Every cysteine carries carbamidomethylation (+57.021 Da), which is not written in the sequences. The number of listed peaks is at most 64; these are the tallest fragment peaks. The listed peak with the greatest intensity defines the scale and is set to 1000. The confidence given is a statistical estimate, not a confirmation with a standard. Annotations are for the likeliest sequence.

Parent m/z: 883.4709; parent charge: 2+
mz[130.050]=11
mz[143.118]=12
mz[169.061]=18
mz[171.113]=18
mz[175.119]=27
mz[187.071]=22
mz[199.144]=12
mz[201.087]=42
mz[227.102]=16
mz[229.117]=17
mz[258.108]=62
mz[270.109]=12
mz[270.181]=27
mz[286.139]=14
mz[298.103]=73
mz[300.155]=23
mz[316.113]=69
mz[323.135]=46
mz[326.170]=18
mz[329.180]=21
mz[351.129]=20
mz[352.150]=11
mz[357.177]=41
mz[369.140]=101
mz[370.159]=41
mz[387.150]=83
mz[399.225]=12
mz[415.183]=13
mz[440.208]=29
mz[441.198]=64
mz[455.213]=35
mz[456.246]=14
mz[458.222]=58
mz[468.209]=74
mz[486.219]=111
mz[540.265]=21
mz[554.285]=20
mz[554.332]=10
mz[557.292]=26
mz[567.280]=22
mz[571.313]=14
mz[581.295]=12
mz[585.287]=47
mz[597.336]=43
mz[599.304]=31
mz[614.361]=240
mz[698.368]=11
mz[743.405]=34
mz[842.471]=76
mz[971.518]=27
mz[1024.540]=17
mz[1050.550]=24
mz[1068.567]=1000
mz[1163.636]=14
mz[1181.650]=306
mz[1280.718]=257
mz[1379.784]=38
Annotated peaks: 1068.567 [y10]; 1181.650 [y11]; 1280.718 [y12]; 614.361 [y6]; 486.219 [b5]; 369.140 [b4-H2O]; 387.150 [b4]; 842.471 [y8]; 468.209 [b5-H2O]; 298.103 [b3-H2O]; 316.113 [b3]; 258.108 [internal GEA]; 458.222 [a5]; 585.287 [b6]; 597.336 [y6-NH3]; 201.087 [internal EA]; 357.177 [internal GEAV]; 1379.784 [y13]; 455.213 [internal PEVE]; 743.405 [y7]; 270.181 [internal AVV]; 175.119 [y1]; 971.518 [y9]; 557.292 [a6]; 1050.550 [y10-H2O]; 300.155 [internal EAV]; 187.071 [b2]; 567.280 [b6-H2O]; 169.061 [b2-H2O]; 171.113 [internal AV]; 326.170 [internal PEV]; 229.117 [internal EV]; 227.102 [internal PE]; 1163.636 [y11-H2O]; 199.144 [internal VV]; 399.225 [internal EAVV]; 143.118 [internal AV-CO]; 698.368 [b7]
Match: EGEAVVLPEVEPGLTAR
Estimated probability: 99%
Mods: none
Formula: C77H128N20O27
Calculated mass: 1764.9258 Da
Error: +0.8 ppm
Share of listed intensity explained: 88%
Cleavages seen: 11 of 16
Neutral mass: 1764.927 Da
Order not shown by the fragments: E1-G2, P12-A16

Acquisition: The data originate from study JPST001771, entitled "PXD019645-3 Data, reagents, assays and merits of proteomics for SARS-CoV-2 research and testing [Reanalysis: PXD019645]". Conditions of this sample: material: cells. Protein cleavage by trypsin. MS used: Orbitrap Fusion Lumos.